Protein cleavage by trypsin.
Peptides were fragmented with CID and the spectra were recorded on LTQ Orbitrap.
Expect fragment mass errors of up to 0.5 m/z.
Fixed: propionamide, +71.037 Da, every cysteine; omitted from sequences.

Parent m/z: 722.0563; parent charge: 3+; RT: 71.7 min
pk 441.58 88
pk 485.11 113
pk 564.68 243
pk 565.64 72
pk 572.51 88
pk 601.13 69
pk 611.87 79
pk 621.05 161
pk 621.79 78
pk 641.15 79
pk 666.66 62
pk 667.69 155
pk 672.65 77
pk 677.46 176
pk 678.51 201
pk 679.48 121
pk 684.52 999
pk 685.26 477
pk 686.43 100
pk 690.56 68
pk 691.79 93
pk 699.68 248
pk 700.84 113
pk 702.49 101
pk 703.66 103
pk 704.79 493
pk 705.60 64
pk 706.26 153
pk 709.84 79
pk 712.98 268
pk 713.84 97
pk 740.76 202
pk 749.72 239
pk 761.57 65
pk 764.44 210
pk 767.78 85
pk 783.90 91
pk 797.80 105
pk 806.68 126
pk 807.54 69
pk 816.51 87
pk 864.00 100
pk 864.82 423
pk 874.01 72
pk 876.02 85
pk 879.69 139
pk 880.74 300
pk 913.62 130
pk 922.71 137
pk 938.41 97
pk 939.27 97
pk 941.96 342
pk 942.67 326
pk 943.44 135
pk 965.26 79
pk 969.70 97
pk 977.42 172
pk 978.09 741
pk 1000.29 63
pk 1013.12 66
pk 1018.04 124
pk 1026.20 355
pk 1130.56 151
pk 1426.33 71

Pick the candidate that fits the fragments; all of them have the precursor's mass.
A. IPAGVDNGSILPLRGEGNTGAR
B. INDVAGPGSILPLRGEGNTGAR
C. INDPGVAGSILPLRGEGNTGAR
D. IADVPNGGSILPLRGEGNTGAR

Choice A (IPAGVDNGSILPLRGEGNTGAR).

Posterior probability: 99%
Identified fragments:
  761.57 y8
  564.68 y11(2+)
  621.05 y12(2+)
  677.46 y13(2+)
  749.72 y15(2+)
  806.68 y16(2+)
  864.00 y17(2+)
  913.62 y18(2+)
  941.96 y19(2+)
  977.42 y20(2+)
  1026.20 y21(2+)
  684.52 y21(3+)
  702.49 b14(2+)
  611.87 y12-18(2+)
  706.26 b8-18
  922.71 b19-18(2+)